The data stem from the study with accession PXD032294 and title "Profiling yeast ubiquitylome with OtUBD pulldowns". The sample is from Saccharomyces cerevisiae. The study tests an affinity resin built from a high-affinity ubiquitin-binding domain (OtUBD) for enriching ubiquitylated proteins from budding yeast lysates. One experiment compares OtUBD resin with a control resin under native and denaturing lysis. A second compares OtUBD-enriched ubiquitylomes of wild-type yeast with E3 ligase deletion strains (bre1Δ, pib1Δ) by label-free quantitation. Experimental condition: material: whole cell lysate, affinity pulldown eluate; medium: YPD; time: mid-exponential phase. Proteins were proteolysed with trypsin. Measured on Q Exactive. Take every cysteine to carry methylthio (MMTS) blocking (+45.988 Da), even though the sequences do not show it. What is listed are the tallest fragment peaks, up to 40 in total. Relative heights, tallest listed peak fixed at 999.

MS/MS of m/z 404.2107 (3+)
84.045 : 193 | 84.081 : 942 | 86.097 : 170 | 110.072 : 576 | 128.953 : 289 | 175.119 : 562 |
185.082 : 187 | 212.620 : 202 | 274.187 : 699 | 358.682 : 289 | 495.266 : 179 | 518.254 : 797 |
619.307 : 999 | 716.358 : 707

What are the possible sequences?
KTHGAPTDEVR
Certainty: firm

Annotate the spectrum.
175.119 is y1+; 274.187 is y2+; 518.254 is y4+; 619.307 is y5+; 716.358 is y6+; 358.682 is y6++; 212.620 is b4++; 495.266 is b5+; 84.045 is imm. E-H2O; 84.081 is imm. K-NH3; 110.072 is imm. H

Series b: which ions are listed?
b4 and b5.

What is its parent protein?
Superoxide dismutase [Cu-Zn] (SOD1, P00445), residues 70 to 80.

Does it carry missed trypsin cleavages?
No cut occurred after K1, so the count is 1.

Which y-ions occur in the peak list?
y1, y2, y4, y5 and y6.